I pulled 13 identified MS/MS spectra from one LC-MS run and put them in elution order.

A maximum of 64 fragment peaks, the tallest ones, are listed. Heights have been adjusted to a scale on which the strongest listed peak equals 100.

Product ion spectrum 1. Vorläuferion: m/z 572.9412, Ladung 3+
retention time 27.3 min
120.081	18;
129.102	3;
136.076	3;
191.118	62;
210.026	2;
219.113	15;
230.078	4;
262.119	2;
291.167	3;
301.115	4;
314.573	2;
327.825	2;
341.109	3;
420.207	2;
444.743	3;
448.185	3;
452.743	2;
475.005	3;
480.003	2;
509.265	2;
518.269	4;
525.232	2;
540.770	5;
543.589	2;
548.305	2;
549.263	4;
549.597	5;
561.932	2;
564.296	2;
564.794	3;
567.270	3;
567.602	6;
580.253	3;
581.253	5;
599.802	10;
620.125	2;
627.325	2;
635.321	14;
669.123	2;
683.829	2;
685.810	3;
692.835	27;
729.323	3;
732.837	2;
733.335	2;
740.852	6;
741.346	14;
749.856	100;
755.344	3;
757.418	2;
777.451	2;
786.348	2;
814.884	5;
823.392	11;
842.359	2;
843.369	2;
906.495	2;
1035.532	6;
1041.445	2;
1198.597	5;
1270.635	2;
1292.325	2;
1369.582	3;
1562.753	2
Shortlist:
1) AFNDAYEETKKEGSK - 99%
Modified residues: none
Molecular formula: C74H113N19O28
From protein: Nucleoid-associated protein cbdbA562 (cbdbA562, A0A916KM14)
Protein positions: 70-84
Ion assignments: 120.081 = Imm-F, 129.102 = y1-H2O, 136.076 = Imm-Y, 191.118 = a2, 219.113 = b2, 230.078 = int. ND, 262.119 = int. FN, 291.167 = y3, 301.115 = int. NDA, 420.207 = y4, 444.743 = y8-H2O 2+, 448.185 = b4, 509.265 = y9-H2O 2+, 518.269 = y9 2+, 548.305 = y5, 549.263 = y14 3+, 549.597 = y14 3+ 13C, 567.270 = precursor-NH3 3+, 567.602 = precursor-NH3 3+ 13C, 599.802 = y10 2+, 635.321 = y11 2+, 683.829 = y12-H2O 2+, 692.835 = y12 2+, 733.335 = b13-H2O 2+, 740.852 = y13-H2O 2+, 741.346 = y13-NH3 2+, 749.856 = y13 2+, 777.451 = y7, 814.884 = y14-NH3 2+, 823.392 = y14 2+, 906.495 = y8, 1035.532 = y9, 1198.597 = y10

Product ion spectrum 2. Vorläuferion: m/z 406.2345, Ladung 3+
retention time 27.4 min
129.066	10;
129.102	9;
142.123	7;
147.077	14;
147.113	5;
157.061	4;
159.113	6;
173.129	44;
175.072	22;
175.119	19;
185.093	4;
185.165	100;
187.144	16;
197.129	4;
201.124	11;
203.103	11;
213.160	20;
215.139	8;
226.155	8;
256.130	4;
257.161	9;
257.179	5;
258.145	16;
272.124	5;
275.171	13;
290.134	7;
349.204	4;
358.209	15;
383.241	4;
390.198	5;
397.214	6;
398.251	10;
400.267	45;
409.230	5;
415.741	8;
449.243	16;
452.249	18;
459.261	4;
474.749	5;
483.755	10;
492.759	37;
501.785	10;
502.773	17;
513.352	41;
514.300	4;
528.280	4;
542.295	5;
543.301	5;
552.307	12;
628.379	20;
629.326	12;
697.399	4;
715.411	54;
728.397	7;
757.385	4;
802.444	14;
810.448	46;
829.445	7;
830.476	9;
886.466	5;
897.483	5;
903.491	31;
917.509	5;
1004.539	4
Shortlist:
1) ITVTGNKLDQK - 99%
Modified residues: none
Molecular formula: C52H93N15O18
From protein: Large ribosomal subunit protein uL13 (rplM, Q3ZZP3)
Protein positions: 62-72
Ion assignments: 129.102 = y1-H2O, 147.113 = y1, 187.144 = a2, 197.129 = b2-H2O, 215.139 = b2, 257.161 = y2-H2O, 258.145 = y2-NH3, 275.171 = y2, 390.198 = y3, 452.249 = y8 2+, 501.785 = y9 2+, 543.301 = y10-H2O 2+, 552.307 = y10 2+, 728.397 = y6-NH3, 802.444 = y7, 886.466 = y8-NH3, 903.491 = y8

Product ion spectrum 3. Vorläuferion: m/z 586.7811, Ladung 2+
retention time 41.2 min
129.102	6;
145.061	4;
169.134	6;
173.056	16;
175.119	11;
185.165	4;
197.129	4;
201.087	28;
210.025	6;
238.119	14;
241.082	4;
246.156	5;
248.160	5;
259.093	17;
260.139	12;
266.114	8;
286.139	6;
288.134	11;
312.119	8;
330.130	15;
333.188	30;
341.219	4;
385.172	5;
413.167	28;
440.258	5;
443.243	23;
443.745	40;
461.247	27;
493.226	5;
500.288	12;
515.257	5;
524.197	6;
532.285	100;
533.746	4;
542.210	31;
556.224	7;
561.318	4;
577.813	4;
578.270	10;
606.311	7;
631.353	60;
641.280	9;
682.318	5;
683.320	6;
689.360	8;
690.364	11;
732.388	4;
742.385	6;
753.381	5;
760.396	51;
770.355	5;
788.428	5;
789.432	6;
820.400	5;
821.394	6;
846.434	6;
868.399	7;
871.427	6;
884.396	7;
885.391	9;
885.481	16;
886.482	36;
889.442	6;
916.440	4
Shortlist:
1) [Gln->pyro-Glu]-QTAEEVAQSAR - 99%
Modified residues: cyclisation to pyroglutamate on the N-terminus
Molecular formula: C47H77N15O20
From protein: Methyl-accepting transducer domain-containing protein (cbdbA728, A0A916P4J0)
Protein positions: 405-415
Ion assignments: 175.119 = y1, 201.087 = int. AE, 241.082 = int. EE-H2O, 246.156 = y2, 259.093 = int. EE, 266.114 = b3-H2O, 312.119 = int. AEE-H2O, 330.130 = int. AEE, 333.188 = y3, 385.172 = a4, 413.167 = b4, 461.247 = y4, 515.257 = y5-NH3, 524.197 = b5-H2O, 532.285 = y5, 542.210 = b5, 578.270 = precursor-NH3 2+, 631.353 = y6, 641.280 = b6, 742.385 = y7-H2O, 760.396 = y7, 871.427 = y8-H2O, 889.442 = y8

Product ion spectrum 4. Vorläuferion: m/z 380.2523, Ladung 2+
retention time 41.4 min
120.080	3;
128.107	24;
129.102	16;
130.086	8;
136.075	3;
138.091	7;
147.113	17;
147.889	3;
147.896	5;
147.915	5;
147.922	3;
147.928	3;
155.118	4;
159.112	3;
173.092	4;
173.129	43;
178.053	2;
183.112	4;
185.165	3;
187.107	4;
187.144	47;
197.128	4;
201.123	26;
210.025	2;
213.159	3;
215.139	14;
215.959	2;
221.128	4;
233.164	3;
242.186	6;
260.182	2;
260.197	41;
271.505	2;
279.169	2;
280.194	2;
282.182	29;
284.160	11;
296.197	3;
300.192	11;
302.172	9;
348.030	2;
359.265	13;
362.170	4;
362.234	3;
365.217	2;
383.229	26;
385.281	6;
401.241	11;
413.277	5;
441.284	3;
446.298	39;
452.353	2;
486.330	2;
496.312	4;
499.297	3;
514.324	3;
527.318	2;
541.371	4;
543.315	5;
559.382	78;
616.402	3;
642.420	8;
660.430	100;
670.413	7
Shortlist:
1) VTLSVIK - 99%
Modified residues: none
Molecular formula: C35H66N8O10
From protein: Fructose-1,6-bisphosphate aldolase/phosphatase (fbp, A0A916NZ79)
Protein positions: 3-9
Ion assignments: 129.102 = y1-H2O, 130.086 = y1-NH3, 147.113 = y1, 159.112 = int. SV-CO, 173.129 = a2, 183.112 = b2-H2O, 185.165 = int. VI-CO, 187.107 = int. SV, 201.123 = b2, 213.159 = int. VI, 215.139 = y4-NH3 2+, 242.186 = y2-H2O, 260.197 = y2, 280.194 = y5 2+, 282.182 = int. LSV-H2O, 284.160 = int. TLS-H2O, 296.197 = b3-H2O, 300.192 = int. LSV, 302.172 = int. TLS, 359.265 = y3, 383.229 = b4-H2O, 401.241 = b4, 413.277 = int. LSVI, 446.298 = y4, 541.371 = y5-H2O, 559.382 = y5, 642.420 = y6-H2O, 660.430 = y6

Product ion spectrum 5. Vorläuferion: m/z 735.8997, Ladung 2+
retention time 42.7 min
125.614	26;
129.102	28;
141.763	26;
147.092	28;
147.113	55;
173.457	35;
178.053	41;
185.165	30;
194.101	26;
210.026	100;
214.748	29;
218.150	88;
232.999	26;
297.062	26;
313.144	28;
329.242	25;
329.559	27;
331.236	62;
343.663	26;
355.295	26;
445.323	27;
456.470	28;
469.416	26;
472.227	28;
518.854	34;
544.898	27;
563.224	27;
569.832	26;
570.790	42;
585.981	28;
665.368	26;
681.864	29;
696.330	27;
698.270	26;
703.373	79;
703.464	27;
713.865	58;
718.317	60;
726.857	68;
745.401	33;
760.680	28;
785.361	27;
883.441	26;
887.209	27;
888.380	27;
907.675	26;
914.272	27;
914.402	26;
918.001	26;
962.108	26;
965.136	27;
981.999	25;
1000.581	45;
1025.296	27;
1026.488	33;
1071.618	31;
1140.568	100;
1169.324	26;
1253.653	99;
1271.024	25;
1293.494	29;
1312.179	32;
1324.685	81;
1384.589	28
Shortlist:
1) AAEQAAIRAEEIAK - 90%
Modified residues: none
Molecular formula: C62H107N19O22
From protein: Methyl-accepting transducer domain-containing protein (cbdbA728, A0A916P4J0)
Protein positions: 198-211
Ion assignments: 129.102 = y1-H2O, 147.113 = y1, 218.150 = y2, 331.236 = y3, 570.790 = b11 2+, 1000.581 = y9, 1071.618 = y10, 1140.568 = b11, 1253.653 = b12, 1324.685 = b13

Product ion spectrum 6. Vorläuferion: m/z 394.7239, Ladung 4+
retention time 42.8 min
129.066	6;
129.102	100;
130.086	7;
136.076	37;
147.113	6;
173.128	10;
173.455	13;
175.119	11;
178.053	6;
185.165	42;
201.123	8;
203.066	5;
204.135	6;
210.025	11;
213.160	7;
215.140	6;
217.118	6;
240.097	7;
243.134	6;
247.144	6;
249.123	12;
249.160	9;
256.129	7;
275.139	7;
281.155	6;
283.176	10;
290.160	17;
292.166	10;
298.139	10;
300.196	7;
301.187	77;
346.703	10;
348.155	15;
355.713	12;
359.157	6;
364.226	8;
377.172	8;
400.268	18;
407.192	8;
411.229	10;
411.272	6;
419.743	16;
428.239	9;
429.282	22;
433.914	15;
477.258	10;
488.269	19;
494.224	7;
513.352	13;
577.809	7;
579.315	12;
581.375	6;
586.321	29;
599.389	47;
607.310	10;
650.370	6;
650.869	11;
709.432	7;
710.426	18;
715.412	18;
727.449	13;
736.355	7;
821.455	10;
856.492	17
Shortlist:
1) IYKDSIEQGLKPGK - 99%
Modified residues: none
Molecular formula: C71H118N18O22
From protein: Ketol-acid reductoisomerase (NADP(+)) (ilvC, Q3ZXI2)
Protein positions: 89-102
Ion assignments: 129.102 = y1-H2O, 130.086 = y1-NH3, 136.076 = Imm-Y, 147.113 = y1, 173.128 = int. SI-CO, 201.123 = int. SI, 203.066 = int. DS, 204.135 = y2, 215.140 = int. IE-CO, 243.134 = int. IE, 249.160 = a2, 283.176 = y3-H2O, 292.166 = int. YK, 300.196 = y6 2+, 301.187 = y3, 355.713 = y7-NH3 2+, 364.226 = y7 2+, 407.192 = int. YKD, 411.272 = y4-H2O, 419.743 = y8-H2O 2+, 429.282 = y4, 433.914 = y12 3+, 477.258 = b13 3+, 488.269 = y13 3+, 494.224 = int. YKDS, 577.809 = y11-NH3 2+, 579.315 = a5, 586.321 = y11 2+, 599.389 = y6, 607.310 = b5, 650.370 = y12 2+, 710.426 = y7-NH3, 727.449 = y7, 856.492 = y8

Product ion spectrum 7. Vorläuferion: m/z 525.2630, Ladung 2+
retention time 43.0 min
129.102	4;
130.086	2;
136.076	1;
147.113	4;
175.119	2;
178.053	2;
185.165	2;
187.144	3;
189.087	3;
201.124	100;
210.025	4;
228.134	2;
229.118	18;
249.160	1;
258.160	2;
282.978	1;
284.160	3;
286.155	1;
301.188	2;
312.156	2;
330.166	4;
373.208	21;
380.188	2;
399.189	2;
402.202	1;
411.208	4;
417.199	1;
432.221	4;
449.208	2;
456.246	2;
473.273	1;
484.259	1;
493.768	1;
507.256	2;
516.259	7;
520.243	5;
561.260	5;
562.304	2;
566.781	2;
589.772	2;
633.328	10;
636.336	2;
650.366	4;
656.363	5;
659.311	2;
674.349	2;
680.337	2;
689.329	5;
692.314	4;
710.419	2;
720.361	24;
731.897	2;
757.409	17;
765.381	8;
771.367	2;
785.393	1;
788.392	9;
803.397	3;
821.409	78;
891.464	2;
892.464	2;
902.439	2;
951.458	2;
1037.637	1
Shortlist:
1) DITSLM[Oxidation]PEK - 99%
Modified residues: oxidation on M6
Molecular formula: C44H76N10O17S
From protein: Phenylacetate-coenzyme A ligase (cbdbA988, A0A916KML4)
Protein positions: 302-310
Ion assignments: 129.102 = y1-H2O, 130.086 = y1-NH3, 147.113 = y1, 189.087 = int. TS, 201.124 = a2, 229.118 = b2, 312.156 = b3-H2O, 330.166 = b3, 373.208 = y3, 399.189 = b4-H2O, 402.202 = y7-H2O 2+, 411.208 = y7 2+, 417.199 = b4, 449.208 = int. TSLM[Oxidation], 456.246 = y4-CH4SO, 516.259 = precursor-H2O 2+, 520.243 = y4, 633.328 = y5, 656.363 = y6-CH4SO, 659.311 = b6-H2O, 720.361 = y6, 757.409 = y7-CH4SO, 803.397 = y7-H2O, 821.409 = y7
Apparently also in the isolation window: M[Oxidation]KDLNAVNIEGAER, 3+, precursor 525.93. Ions: 175.119 = y1, 432.221 = y4, 561.260 = y5, 674.349 = y6, 689.329 = b6, 788.392 = b7, 902.439 = b8

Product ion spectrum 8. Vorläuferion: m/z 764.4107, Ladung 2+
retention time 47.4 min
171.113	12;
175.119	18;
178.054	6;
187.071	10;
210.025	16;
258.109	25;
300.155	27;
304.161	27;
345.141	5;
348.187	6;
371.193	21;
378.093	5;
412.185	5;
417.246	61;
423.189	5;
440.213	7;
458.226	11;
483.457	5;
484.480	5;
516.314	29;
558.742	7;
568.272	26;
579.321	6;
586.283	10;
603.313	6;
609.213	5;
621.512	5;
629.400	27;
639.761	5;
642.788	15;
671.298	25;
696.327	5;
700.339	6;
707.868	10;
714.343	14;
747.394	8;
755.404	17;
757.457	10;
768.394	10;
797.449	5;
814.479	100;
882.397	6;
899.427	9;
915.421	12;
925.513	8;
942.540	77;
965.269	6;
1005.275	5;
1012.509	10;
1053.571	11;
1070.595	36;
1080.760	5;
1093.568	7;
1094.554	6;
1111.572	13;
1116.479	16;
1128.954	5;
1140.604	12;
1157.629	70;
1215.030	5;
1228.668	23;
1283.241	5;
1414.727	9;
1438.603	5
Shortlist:
1) IGEASQQGQLVIER - 99%
Modified residues: none
Molecular formula: C64H110N20O23
From protein: ATP synthase subunit b (atpF, Q3ZZU1)
Protein positions: 72-85
Ion assignments: 171.113 = b2, 175.119 = y1, 187.071 = int. GE, 258.109 = int. GEA, 300.155 = b3, 304.161 = y2, 345.141 = int. GEAS, 371.193 = b4, 417.246 = y3, 440.213 = b5-H2O, 458.226 = b5, 516.314 = y4, 568.272 = b6-H2O, 579.321 = y10 2+, 586.283 = b6, 629.400 = y5, 696.327 = b7-H2O, 707.868 = y13 2+, 714.343 = b7, 755.404 = precursor-H2O 2+, 757.457 = y6, 797.449 = y7-NH3, 814.479 = y7, 882.397 = b9-NH3, 899.427 = b9, 925.513 = y8-NH3, 942.540 = y8, 1012.509 = b10, 1053.571 = y9-NH3, 1070.595 = y9, 1093.568 = b11-H2O, 1094.554 = b11-NH3, 1111.572 = b11, 1140.604 = y10-NH3, 1157.629 = y10, 1228.668 = y11, 1414.727 = y13

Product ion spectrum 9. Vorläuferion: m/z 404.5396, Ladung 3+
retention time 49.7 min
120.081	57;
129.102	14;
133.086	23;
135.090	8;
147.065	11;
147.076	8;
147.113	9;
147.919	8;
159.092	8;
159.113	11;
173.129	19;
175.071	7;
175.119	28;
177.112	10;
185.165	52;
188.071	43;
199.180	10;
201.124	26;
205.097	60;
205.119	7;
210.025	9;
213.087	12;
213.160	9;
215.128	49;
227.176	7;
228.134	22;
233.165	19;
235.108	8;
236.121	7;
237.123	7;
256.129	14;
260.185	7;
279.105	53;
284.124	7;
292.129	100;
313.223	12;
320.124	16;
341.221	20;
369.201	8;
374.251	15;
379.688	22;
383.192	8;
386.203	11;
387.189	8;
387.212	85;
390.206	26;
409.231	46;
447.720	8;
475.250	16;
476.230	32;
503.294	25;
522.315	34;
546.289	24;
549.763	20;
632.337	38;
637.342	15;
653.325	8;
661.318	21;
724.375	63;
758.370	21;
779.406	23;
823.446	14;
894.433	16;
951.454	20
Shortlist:
1) IFGDFEEAKR - 99%
Modified residues: none
Molecular formula: C55H82N14O17
From protein: DNA-directed RNA polymerase subunit beta' (rpoC, Q3ZX00)
Protein positions: 582-591
Ion assignments: 120.081 = Imm-F, 175.119 = y1, 233.165 = a2, 320.124 = int. FGD, 374.251 = y3, 390.206 = y6 2+, 447.720 = y7 2+, 476.230 = y8 2+, 503.294 = y4, 549.763 = y9 2+, 632.337 = y5, 779.406 = y6, 894.433 = y7, 951.454 = y8

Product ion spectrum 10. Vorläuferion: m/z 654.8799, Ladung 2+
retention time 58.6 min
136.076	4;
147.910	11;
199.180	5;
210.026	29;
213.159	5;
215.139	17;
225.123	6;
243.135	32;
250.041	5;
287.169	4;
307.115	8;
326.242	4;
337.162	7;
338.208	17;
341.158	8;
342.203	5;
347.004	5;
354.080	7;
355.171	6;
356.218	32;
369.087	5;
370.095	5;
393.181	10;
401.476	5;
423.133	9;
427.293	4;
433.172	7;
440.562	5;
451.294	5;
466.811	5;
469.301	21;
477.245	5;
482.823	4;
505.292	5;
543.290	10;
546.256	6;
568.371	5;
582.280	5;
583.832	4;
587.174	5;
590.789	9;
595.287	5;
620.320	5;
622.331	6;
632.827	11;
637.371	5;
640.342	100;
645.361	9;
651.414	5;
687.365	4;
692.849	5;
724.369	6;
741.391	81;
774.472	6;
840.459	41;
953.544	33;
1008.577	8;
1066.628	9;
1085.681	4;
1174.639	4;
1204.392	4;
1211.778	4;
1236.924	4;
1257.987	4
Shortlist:
1) EIILVTPPGANGK - 99%
Modified residues: none
Molecular formula: C59H101N15O18
From protein: Histidinol dehydrogenase (hisD, Q3ZXL7)
Protein positions: 162-174
Ion assignments: 213.159 = int. LV, 215.139 = a2, 225.123 = b2-H2O, 243.135 = b2, 326.242 = int. ILV, 338.208 = b3-H2O, 356.218 = b3, 427.293 = int. ILVT, 451.294 = b4-H2O, 469.301 = b4, 543.290 = y6, 568.371 = b5, 640.342 = y7, 651.414 = b6-H2O, 724.369 = y8-NH3, 741.391 = y8, 840.459 = y9, 953.544 = y10, 1066.628 = y11

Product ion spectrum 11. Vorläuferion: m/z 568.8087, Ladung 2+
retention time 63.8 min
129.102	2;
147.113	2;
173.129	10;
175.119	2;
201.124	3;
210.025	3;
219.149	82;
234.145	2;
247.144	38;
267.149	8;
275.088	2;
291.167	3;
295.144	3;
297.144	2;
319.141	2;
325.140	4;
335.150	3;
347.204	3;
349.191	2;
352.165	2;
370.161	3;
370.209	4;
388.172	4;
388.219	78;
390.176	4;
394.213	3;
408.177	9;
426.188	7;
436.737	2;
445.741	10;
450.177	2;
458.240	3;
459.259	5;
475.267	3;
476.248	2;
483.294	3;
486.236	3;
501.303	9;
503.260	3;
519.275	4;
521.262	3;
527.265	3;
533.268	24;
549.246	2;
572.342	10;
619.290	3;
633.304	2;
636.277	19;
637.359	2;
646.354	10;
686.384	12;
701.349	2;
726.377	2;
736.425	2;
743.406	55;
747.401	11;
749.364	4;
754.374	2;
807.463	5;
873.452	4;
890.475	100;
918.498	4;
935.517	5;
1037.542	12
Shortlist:
1) VFFGNALPGSK - 99%
Modified residues: none
Molecular formula: C54H81N13O14
From protein: Mechanosensitive ion channel family protein (cbdbA1663, A0A916KNN6)
Protein positions: 427-437
Ion assignments: 129.102 = y1-H2O, 147.113 = y1, 219.149 = a2, 234.145 = y2, 247.144 = b2, 267.149 = int. FF-CO, 291.167 = y3, 295.144 = int. FF, 319.141 = int. FGN, 352.165 = int. FFG, 370.209 = y4-H2O, 388.219 = y4, 390.176 = int. FGNA, 394.213 = b3, 436.737 = y9-H2O 2+, 445.741 = y9 2+, 483.294 = y5-H2O, 501.303 = y5, 519.275 = y10 2+, 572.342 = y6, 619.290 = b6-NH3, 686.384 = y7, 726.377 = y8-NH3, 743.406 = y8, 873.452 = y9-NH3, 890.475 = y9, 1037.542 = y10
Apparently also in the isolation window: TVQAVVDYLK, 2+, precursor 568.32. Ions: 201.124 = b2, 637.359 = y5, 736.425 = y6, 807.463 = y7, 935.517 = y8

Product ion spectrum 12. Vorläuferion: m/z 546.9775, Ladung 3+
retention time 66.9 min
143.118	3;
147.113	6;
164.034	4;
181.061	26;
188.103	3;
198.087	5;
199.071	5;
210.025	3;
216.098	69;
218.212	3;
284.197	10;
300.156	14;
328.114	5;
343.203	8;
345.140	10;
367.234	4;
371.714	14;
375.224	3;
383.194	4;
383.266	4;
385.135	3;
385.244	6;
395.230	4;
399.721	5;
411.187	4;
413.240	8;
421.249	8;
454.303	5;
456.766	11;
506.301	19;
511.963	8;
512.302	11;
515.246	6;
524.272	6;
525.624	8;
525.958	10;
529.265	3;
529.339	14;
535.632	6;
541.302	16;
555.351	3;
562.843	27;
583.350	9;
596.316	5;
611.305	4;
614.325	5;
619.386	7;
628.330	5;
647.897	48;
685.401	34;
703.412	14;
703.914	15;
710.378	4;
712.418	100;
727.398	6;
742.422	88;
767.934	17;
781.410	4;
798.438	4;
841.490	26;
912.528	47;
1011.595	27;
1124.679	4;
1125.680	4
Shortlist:
1) SQEGLIVAVGPGRLDK - 99%
Modified residues: none
Molecular formula: C71H123N21O23
From protein: Co-chaperonin GroES (groES, A0A916KN43)
Protein positions: 37-52
Ion assignments: 147.113 = y1, 188.103 = a2, 198.087 = b2-H2O, 199.071 = b2-NH3, 216.098 = b2, 284.197 = int. GLI, 300.156 = int. EGL, 328.114 = b3-NH3, 343.203 = y6 2+, 345.140 = b3, 371.714 = y7 2+, 375.224 = y3, 383.266 = int. GLIV, 385.135 = b4-NH3, 413.240 = int. EGLI, 421.249 = y8 2+, 456.766 = y9 2+, 506.301 = y10 2+, 515.246 = b5, 541.302 = precursor-NH3 3+, 562.843 = y11 2+, 611.305 = b6-NH3, 619.386 = y12 2+, 628.330 = b6, 647.897 = y13 2+, 685.401 = y6, 703.412 = y14-H2O 2+, 703.914 = y14-H2O 2+ 13C, 710.378 = b7-NH3, 712.418 = y14 2+, 727.398 = b7, 742.422 = y7, 767.934 = y15-NH3 2+, 781.410 = b8-NH3, 798.438 = b8, 841.490 = y8, 912.528 = y9, 1011.595 = y10, 1124.679 = y11, 1125.680 = y11 13C

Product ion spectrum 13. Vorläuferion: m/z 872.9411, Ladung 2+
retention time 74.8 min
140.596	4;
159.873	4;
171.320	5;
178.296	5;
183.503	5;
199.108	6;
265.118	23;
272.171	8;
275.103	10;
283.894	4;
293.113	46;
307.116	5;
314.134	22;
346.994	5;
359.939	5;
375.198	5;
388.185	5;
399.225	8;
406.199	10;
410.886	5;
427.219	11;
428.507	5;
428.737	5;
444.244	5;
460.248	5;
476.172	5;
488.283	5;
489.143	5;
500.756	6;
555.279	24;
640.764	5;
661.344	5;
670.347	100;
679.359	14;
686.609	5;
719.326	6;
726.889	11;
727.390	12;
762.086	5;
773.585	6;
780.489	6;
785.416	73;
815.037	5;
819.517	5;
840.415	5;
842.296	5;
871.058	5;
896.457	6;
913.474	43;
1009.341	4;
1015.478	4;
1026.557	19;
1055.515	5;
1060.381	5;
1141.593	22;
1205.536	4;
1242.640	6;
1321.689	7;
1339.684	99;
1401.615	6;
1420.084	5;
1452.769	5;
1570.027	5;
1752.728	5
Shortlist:
1) EYLPTDIQPAELAER - 99%
Modified residues: none
Molecular formula: C77H121N19O27
From protein: Phenylalanine--tRNA ligase beta subunit (pheT, Q3ZZD2)
Protein positions: 10-24
Ion assignments: 199.108 = int. PT, 265.118 = a2, 275.103 = b2-H2O, 293.113 = b2, 314.134 = int. PTD, 375.198 = y3, 388.185 = b3-H2O, 406.199 = b3, 427.219 = int. LPTD, 488.283 = y4, 555.279 = int. PTDIQ, 661.344 = y12-H2O 2+, 670.347 = y12 2+, 719.326 = b6, 726.889 = y13 2+, 727.390 = y13 2+ 13C, 785.416 = y7, 913.474 = y8, 1026.557 = y9, 1141.593 = y10, 1242.640 = y11, 1339.684 = y12, 1452.769 = y13

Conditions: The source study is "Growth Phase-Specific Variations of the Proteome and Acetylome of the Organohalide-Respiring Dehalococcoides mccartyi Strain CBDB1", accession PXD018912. Derived from Dehalococcoides mccartyi CBDB1. Sample conditions: strain: CBDB1; material: cells; medium: carbonate-buffered synthetic medium with acetate, hydrogen and 1,2,3-trichlorobenzene. Protease used: trypsin.